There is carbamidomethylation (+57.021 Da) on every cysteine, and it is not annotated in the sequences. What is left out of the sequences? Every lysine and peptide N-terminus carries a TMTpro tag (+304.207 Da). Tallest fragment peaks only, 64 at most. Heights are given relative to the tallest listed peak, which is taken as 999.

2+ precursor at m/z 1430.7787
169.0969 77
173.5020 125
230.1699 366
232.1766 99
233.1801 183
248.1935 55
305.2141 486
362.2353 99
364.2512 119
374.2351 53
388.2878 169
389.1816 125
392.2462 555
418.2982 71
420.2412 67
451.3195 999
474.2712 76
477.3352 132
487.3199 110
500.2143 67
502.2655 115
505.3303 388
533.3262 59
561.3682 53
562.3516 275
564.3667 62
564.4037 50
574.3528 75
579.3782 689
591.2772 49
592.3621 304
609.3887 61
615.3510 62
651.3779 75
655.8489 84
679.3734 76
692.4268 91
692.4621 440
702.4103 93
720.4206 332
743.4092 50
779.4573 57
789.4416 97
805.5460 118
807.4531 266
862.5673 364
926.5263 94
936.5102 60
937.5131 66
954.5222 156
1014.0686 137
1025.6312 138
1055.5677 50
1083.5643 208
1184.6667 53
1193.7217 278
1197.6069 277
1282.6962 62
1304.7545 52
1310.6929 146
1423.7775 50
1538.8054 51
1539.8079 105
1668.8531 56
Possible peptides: {"SLSQSFENLLDEPAYGLIQK": "very strong, 99%"}
Chemical formula: C117[13C]14H208N26[15N]4O40; Mass error: -3.0 ppm; Species: Rattus norvegicus; Observed mass: 2859.543 Da; Residues whose order the peaks leave open: P13-A14
Peaks accounted for: 169.0969 (int(PA)); 305.2141 (cleaved tag); 364.2512 (a1); 389.1816 (int(PAYG)); 392.2462 (b1); 451.3195 (y1); 477.3352 (a2); 487.3199 (b2-H2O); 502.2655 (int(PAYGL)); 505.3303 (b2); 561.3682 (y2-H2O); 562.3516 (y2-NH3); 564.3667 (a3); 574.3528 (b3-H2O); 579.3782 (y2); 592.3621 (b3); 615.3510 (int(PAYGLI)); 692.4268 (a4); 692.4621 (y3); 702.4103 (b4-H2O); 720.4206 (b4); 779.4573 (a5); 789.4416 (b5-H2O); 805.5460 (y4); 807.4531 (b5); 862.5673 (y5); 926.5263 (a6); 936.5102 (b6-H2O); 937.5131 (b6-H2O isotope); 954.5222 (b6); 1025.6312 (y6); 1055.5677 (a7); 1083.5643 (b7); 1193.7217 (y8); 1197.6069 (b8); 1282.6962 (a9); 1304.7545 (y9-H2O); 1310.6929 (b9); 1423.7775 (b10); 1538.8054 (b11)

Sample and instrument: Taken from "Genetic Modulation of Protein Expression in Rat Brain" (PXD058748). The specimen is from Rattus norvegicus. The sample: material: whole brain. The sample was digested using trypsin. Instrument and fragmentation method: Orbitrap Fusion, HCD.